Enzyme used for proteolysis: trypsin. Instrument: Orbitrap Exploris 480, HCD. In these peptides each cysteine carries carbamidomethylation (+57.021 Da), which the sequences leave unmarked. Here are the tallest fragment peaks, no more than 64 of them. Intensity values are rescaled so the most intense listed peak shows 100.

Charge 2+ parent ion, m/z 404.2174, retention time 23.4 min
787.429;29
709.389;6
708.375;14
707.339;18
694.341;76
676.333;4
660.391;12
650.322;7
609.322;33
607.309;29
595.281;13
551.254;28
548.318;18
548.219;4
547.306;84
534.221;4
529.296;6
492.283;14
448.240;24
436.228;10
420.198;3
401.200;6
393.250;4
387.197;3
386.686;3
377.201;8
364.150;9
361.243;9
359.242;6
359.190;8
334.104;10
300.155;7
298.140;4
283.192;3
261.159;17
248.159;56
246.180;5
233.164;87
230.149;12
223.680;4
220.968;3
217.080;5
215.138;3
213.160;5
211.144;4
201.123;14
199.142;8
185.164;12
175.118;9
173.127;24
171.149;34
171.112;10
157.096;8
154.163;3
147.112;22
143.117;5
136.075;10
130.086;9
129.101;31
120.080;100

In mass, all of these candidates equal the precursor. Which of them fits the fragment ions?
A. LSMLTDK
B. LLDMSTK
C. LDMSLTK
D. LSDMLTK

D, i.e. LSDMLTK.

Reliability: 0.99
Peaks accounted for:
y6 694.341
y2 248.159
y1-H2O 129.101
y5 607.309
a2 173.127
y1 147.112
y4 492.283
b2 201.123
y2-H2O 230.149
SDM internal 334.104
y1-NH3 130.086
y3 361.243
b3-H2O 298.140
y6-H2O 676.333